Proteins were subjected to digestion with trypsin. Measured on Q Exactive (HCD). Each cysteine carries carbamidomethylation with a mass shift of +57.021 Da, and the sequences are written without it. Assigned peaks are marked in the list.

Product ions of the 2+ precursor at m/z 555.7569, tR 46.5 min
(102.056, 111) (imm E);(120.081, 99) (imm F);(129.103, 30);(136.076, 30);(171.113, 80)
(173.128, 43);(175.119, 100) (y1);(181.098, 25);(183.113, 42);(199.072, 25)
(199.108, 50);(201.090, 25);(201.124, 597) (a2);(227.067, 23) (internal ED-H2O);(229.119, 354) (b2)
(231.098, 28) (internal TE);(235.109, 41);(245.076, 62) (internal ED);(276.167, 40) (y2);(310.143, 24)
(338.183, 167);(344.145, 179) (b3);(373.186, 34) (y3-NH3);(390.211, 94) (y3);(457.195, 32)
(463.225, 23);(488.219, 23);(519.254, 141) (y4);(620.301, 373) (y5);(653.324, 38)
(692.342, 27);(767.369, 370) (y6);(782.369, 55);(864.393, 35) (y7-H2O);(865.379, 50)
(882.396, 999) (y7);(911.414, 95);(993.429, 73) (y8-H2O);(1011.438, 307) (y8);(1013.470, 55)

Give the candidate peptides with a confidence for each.
VEDFTENTR [99%]

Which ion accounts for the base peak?
m/z 882.396 is identified as y7, representing the last 7 residues (DFTENTR), charge 1+.

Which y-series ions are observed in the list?
y1, y2, y3, y4, y5, y6, y7 and y8.